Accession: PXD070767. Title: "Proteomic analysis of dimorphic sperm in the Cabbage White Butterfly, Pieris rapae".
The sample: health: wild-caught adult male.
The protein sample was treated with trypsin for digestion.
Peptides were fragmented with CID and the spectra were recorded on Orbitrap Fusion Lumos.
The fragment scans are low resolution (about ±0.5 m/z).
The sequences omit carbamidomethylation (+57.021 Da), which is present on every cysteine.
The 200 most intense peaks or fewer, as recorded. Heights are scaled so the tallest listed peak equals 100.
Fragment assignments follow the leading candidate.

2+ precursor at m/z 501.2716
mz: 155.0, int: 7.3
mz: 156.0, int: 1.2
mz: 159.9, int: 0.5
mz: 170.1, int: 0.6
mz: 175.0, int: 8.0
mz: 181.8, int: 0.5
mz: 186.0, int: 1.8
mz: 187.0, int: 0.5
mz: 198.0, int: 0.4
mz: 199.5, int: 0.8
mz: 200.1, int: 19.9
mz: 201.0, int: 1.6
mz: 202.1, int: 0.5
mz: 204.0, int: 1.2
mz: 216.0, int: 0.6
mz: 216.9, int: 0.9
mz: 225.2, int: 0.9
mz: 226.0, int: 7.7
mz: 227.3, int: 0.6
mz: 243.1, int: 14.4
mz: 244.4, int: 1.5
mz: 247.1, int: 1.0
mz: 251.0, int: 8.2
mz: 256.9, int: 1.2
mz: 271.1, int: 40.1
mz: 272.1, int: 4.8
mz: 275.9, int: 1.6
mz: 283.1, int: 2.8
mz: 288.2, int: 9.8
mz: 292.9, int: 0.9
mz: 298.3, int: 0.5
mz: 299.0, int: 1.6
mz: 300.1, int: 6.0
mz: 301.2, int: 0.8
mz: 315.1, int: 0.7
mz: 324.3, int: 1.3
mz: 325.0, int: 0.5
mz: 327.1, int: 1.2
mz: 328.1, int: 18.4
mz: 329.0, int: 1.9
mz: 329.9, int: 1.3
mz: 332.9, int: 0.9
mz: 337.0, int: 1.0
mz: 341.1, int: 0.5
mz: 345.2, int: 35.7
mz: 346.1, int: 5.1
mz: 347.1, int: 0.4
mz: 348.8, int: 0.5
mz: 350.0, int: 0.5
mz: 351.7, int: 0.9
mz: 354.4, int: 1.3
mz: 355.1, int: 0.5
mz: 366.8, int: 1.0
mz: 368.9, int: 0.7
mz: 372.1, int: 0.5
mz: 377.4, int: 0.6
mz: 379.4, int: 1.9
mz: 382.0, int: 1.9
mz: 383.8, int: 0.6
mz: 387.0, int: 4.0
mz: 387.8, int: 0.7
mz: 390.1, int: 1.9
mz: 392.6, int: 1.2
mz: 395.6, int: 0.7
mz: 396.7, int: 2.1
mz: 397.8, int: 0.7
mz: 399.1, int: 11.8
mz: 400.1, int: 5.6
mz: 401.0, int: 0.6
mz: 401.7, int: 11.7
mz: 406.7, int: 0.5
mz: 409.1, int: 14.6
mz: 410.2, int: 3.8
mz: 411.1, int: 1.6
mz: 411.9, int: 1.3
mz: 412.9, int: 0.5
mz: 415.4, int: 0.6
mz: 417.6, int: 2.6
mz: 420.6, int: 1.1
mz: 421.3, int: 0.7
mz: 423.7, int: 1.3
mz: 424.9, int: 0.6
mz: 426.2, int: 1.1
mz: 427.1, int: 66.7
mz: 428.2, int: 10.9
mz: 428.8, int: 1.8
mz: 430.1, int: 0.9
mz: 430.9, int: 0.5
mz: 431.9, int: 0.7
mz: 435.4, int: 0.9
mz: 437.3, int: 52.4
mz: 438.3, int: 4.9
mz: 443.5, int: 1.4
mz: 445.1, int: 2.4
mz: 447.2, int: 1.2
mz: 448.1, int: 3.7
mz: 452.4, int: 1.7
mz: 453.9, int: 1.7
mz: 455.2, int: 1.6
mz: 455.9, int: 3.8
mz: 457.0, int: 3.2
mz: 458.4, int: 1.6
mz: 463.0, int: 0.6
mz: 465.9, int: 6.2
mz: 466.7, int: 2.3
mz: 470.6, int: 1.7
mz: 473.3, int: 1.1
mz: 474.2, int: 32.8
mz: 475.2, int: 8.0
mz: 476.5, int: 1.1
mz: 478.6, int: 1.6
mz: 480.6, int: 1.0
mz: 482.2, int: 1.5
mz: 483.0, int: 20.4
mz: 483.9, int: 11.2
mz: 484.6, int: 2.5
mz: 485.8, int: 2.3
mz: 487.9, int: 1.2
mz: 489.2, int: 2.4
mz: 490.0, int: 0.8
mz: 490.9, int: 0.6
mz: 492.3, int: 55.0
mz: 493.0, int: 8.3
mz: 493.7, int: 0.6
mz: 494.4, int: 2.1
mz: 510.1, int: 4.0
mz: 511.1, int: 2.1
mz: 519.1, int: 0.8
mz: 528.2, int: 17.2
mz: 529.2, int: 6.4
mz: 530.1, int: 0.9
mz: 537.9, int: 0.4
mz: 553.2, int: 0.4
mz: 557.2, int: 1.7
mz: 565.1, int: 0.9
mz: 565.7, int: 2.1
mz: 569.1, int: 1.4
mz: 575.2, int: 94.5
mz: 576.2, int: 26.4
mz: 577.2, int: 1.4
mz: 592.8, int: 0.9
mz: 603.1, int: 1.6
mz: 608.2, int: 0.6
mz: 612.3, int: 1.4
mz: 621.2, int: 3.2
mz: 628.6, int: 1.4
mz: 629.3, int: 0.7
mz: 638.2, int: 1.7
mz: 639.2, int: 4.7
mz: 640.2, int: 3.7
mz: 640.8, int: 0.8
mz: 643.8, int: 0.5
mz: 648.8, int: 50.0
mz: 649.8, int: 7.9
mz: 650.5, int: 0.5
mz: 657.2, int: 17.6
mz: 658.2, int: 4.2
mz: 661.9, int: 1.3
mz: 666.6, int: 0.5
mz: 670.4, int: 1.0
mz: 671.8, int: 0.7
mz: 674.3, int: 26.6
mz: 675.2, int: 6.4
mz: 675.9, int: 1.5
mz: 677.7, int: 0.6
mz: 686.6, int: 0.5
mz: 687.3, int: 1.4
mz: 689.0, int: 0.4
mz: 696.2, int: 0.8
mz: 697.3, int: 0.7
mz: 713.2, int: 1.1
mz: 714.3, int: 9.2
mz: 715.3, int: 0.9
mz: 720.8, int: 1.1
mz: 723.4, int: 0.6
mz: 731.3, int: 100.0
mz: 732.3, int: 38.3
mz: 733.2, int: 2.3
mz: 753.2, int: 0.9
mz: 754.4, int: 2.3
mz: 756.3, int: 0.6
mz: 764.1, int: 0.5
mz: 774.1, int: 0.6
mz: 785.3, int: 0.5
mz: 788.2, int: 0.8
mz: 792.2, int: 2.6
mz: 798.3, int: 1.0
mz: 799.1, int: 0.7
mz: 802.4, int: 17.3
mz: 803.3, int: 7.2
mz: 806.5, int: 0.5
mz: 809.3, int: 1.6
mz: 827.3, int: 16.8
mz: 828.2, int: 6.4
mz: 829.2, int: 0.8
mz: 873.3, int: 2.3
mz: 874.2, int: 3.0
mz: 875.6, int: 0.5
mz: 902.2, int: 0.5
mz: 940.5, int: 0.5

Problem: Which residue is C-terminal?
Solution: Arginine (R)

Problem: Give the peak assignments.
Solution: y1 +R (175.0) | y3 +GL (345.2) | y4 +E (474.2) | y5 +T (575.2) | y6 +V (674.3) | y7 +G (731.3) | y8 +A (802.4) | y8++ (401.7) | y9 +A (873.3) | y9++ (437.3) | b3 +GAA (200.1) | b4 +A (271.1) | b5 +G (328.1) | b6 +V (427.1) | b7 +T (528.2) | b8 +E (657.2) | b10 +GL (827.3) | b6-H2O (409.1) | b8-H2O (639.2) | a4 (243.1) | a5 (300.1) | a6 (399.1) | y2 or y5++ (288.2) | b9 or y7-NH3 (714.3) | parent-H2O++ (492.3) | parent-NH3++ (493.0) | b6-H2O isotope (410.2) | b6 isotope (428.2) | y4 isotope (475.2) | b7 isotope (529.2) | y5 isotope (576.2) | b8 isotope (658.2) | y6 isotope (675.2) | y7 isotope (732.3) | y8 isotope (803.3) | b10 isotope (828.2)

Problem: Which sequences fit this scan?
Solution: GAAAGVTEGLR
Confidence: confident

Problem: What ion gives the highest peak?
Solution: It is y7 at m/z 731.3: the last 7 residues (GVTEGLR), charge 1+.

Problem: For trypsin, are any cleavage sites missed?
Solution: No, none.